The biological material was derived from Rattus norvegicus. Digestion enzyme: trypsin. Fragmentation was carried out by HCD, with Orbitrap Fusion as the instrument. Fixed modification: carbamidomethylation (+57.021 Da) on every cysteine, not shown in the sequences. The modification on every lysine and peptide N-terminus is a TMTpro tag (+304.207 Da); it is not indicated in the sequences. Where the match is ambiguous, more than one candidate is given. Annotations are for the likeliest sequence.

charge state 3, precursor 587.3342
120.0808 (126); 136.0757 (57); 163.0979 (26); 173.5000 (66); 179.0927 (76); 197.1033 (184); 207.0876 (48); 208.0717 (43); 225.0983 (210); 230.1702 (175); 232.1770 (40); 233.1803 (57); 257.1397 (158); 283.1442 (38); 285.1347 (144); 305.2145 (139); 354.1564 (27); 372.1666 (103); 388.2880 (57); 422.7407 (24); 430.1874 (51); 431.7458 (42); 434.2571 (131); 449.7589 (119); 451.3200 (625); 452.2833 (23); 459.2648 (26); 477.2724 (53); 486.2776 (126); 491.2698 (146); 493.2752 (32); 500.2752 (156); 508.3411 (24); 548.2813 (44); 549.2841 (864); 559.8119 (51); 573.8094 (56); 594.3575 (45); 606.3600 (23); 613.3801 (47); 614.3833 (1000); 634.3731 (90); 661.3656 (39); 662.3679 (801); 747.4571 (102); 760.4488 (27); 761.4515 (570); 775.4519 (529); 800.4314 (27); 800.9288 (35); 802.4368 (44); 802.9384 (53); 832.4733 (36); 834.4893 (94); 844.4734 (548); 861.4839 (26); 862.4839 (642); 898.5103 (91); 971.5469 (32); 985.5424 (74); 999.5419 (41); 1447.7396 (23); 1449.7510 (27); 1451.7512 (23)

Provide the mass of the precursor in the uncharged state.
1758.981 Da, i.e. (m/z − 1.00728) × 3.

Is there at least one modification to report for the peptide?
None.

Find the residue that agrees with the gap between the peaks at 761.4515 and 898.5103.
Observed difference: 137.0588. Matching residue: histidine (H). Residue mass: 137.0589.

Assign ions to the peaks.
* 120.0808 = imm F
* 136.0757 = imm Y
* 197.1033 = int SH-CO
* 207.0876 = int SH-H2O
* 225.0983 = int SH
* 257.1397 = int HF-CO
* 285.1347 = int HF
* 305.2145 = cleaved tag
* 354.1564 = int SHF-H2O
* 372.1666 = int SHF
* 434.2571 = b1
* 449.7589 = y4(2+)
* 451.3200 = y1
* 491.2698 = b6-H2O(2+)
* 493.2752 = y5(2+)
* 500.2752 = b6(2+)
* 549.2841 = b2
* 573.8094 = b7(2+)
* 606.3600 = y7(2+)
* 614.3833 = y2
* 634.3731 = a3
* 662.3679 = b3
* 747.4571 = a4
* 761.4515 = y3
* 775.4519 = b4
* 834.4893 = a5
* 844.4734 = b5-H2O
* 862.4839 = b5
* 898.5103 = y4
* 971.5469 = a6
* 985.5424 = y5
* 999.5419 = b6

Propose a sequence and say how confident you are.
1) EDLLSHFYK | 0.99

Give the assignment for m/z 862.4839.
m/z 862.4839 is labelled b5, which refers to the first 5 residues (EDLLS), charge 1+.

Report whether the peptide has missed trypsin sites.
There are none.

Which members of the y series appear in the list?
y1, y2, y3, y4, y5 and y7.